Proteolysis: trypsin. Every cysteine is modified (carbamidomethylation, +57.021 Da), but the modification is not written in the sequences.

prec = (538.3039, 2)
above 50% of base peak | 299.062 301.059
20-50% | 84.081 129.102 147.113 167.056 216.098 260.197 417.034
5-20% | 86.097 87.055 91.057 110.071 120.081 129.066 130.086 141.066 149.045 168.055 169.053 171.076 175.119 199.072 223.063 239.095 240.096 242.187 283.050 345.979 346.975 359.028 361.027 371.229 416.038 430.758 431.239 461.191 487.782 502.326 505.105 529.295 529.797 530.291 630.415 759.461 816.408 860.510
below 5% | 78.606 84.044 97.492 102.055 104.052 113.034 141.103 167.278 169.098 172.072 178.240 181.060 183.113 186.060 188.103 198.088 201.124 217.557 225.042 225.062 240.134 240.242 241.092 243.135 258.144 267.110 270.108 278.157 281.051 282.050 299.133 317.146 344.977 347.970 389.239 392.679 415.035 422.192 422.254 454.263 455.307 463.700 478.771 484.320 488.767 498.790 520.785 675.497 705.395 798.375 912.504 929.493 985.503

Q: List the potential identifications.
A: TNTEKLELK
Chance of being right: 99%

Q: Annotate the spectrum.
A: Imm-E-H2O at 84.04 | Imm-K-NH3 at 84.08 | Imm-L/I at 86.10 | Imm-N at 87.06 | Imm-E at 102.06 | y1-H2O at 129.10 | y1-NH3 at 130.09 | y1 at 147.11 | a2 at 188.10 | b2-H2O at 198.09 | b2-NH3 at 199.07 | b2 at 216.10 | y2-H2O at 242.19 | y2 at 260.20 | b3-H2O at 299.13 | b3 at 317.15 | y3-H2O at 371.23 | y3 at 389.24 | y7^2+ at 430.76 | y8-H2O^2+ at 478.77 | y8^2+ at 487.78 | y4 at 502.33 | parent-H2O^2+ at 529.30 | parent-H2O^2+ iso1 at 529.80 | y5 at 630.42 | y6 at 759.46 | b7 at 816.41 | y7 at 860.51 | b8 at 929.49

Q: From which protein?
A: Large ribosomal subunit protein bL33 (rpmG, P66217, Helicobacter pylori), residues 25 to 33.

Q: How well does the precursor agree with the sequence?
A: Error in ppm: +1.1 (calculated m/z 538.3033).

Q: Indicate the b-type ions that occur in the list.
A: b2, b3, b7 and b8.

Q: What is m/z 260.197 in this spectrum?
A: The ion observed at m/z 260.197 is y2. It represents the last 2 residues (LK), charge 1+.